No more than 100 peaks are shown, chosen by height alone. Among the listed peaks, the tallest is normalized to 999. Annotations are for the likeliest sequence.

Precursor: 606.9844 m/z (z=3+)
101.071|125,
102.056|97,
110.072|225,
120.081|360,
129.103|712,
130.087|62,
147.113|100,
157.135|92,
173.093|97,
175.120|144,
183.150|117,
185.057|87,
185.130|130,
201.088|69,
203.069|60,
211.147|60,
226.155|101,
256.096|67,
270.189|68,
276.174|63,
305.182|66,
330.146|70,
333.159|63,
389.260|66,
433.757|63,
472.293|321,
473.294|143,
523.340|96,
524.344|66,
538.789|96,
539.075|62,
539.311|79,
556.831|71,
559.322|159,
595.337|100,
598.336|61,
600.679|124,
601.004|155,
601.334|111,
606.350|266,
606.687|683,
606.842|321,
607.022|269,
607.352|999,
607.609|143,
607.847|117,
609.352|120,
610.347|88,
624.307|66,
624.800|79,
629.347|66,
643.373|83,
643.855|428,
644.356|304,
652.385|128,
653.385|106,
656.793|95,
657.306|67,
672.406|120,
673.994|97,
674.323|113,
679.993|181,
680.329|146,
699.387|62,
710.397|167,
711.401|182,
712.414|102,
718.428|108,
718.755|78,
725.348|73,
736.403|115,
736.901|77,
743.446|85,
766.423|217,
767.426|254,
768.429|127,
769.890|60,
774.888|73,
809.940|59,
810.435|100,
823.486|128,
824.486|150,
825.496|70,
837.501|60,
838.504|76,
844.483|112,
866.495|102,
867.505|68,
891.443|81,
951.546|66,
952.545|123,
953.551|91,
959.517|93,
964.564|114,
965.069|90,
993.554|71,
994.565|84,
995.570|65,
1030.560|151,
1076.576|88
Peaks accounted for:
y1 +K: 147.113
y7: 891.443
y9 +GK: 1076.576
y9++: 538.789
y10++ +I: 595.337
y11++ +P: 643.855
y13++ +GQ: 736.403
y14++ +F: 809.940
b2 +EA: 201.088
y1-H2O: 129.103
y1-NH3: 130.087
y2-H2O: 276.174
y12-NH3++: 699.387
b3-H2O: 330.146
b7-H2O: 725.348
a1: 102.056
a2: 173.093
FGQ internal: 333.159
immonium Q: 101.071
immonium H: 110.072
immonium F: 120.081
y11++ isotope: 644.356
y13++ isotope: 736.901
y14++ isotope: 810.435
Candidate: EAFGQPIGKFQHNAFK - 0.90
Elemental formula: C85H123N23O22 | Theoretical neutral mass: 1817.9213 Da | Mass error: +5.5 ppm | Explained intensity: 26% | Source protein: Acyl-CoA dehydrogenase/oxidase C-terminal (DEACI_1946, A0A8S0WFR7) | Position in protein: 267-282 | Order not shown by the fragments: E1-A2, G4-Q5, G8-K9, F10-F15
Further peaks fit a co-eluting peptide: RLPGVENVQLTHPSIR, 3+, precursor 606.01. Ions: y1 175.120, y4 472.293, b5 523.340, y5 609.352, b6 652.385, y6 710.397, b7 766.423, y7 823.486, y8 951.546, b9 993.554

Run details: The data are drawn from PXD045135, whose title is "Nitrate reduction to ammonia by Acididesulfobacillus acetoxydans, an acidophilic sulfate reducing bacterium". Derived from Acididesulfobacillus acetoxydans. Sample conditions: strain: DSM 29876; material: cells; medium: anoxic basal medium with glycerol and yeast extract; time: mid-exponential phase; treatment: sulfate as electron acceptor (20 mM sulfate). Peptides were produced with trypsin as the protease. The fragmentation method was HCD, and the measurements were made on Orbitrap Exploris 480.